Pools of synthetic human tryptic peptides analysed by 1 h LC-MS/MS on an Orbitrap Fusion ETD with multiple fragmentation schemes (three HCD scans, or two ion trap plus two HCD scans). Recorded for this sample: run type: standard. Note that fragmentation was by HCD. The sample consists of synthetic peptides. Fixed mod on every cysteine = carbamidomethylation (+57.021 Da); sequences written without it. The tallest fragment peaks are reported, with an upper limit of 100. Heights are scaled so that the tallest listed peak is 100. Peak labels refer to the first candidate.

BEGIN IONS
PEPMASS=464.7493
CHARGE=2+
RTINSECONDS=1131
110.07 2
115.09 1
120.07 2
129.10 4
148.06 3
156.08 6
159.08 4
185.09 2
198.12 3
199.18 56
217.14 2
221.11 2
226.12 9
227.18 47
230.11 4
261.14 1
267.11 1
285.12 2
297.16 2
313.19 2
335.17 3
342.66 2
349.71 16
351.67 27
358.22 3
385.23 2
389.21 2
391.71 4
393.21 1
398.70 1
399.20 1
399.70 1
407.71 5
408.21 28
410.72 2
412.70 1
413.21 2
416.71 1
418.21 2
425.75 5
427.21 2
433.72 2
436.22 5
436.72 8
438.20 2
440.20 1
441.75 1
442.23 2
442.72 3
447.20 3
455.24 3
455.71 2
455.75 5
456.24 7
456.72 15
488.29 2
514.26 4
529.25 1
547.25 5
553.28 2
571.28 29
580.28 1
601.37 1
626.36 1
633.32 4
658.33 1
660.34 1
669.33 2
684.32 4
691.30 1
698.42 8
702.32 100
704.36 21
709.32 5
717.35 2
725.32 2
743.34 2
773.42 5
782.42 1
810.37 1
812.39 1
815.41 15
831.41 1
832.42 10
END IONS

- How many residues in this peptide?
  It has 8 residues.

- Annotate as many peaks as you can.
  y1 (156.08), y2 (285.12), y3 (413.21), y4 (514.26), y5 (571.28), y6 (702.32), y6 2+ (351.67), y7 (815.41), y7 2+ (408.21), b2 (227.18), b3 (358.22), b7 (773.42), y2-H2O (267.11), y5-H2O (553.28), y6-H2O (684.32), y6-H2O 2+ (342.66), y7-H2O 2+ (399.20), y7-NH3 2+ (399.70), a2 (199.18), parent-H2O 2+ (455.75), parent-NH3 2+ (456.24), internal-GT (159.08), internal-MGTK (418.21), immonium H (110.07)

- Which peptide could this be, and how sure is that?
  {"ILMGTKEH": "99%"}

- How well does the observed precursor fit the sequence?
  theoretical_mz=464.7497; error=-0.8 ppm.